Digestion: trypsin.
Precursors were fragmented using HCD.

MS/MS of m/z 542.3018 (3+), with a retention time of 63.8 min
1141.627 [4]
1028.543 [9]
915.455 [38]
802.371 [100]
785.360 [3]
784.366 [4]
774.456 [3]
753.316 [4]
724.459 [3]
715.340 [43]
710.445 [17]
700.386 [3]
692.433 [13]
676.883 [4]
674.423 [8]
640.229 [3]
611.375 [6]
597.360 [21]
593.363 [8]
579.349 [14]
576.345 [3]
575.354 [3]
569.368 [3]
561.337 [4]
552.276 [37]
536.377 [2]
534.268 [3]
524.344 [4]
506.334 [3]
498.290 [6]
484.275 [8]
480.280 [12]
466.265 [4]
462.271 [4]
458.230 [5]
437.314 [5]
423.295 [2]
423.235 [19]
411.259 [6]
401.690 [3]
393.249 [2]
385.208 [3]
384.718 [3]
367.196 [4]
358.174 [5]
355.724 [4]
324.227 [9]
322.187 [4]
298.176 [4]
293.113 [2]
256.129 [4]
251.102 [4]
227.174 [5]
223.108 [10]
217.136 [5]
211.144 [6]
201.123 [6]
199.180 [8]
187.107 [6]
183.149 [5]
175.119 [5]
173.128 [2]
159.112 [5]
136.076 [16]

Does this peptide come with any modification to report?
No, none.

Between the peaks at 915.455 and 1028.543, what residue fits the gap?
The gap amounts to 113.088; the matching residue is leucine or isoleucine (L/I) at residue mass 113.084.

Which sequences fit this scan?
  VSSPILIISYETFR	almost certain

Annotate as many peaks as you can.
175.119 -> y1; 322.187 -> y2; 423.235 -> y3; 552.276 -> y4; 715.340 -> y5; 358.174 -> y5²⁺; 802.371 -> y6; 401.690 -> y6²⁺; 915.455 -> y7; 458.230 -> y7²⁺; 1028.543 -> y8; 1141.627 -> y9; 187.107 -> b2; 484.275 -> b5; 597.360 -> b6; 710.445 -> b7; 534.268 -> y4-H2O; 784.366 -> y6-H2O; 256.129 -> b3-H2O; 466.265 -> b5-H2O; 579.349 -> b6-H2O; 692.433 -> b7-H2O; 159.112 -> a2; 569.368 -> a6; 173.128 -> int IS-CO; 183.149 -> int PI-CO; 199.180 -> int IL-CO; 201.123 -> int IS; 211.144 -> int PI; 223.108 -> int SY-CO; 227.174 -> int IL; 251.102 -> int SY; 293.113 -> int YE; 298.176 -> int SPI; 324.227 -> int PIL; 385.208 -> int SSPI; 411.259 -> int SPIL; 437.314 -> int PILI; 136.076 -> immonium Y

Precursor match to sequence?
The computed m/z is 542.3030; the error is therefore -2.2 ppm.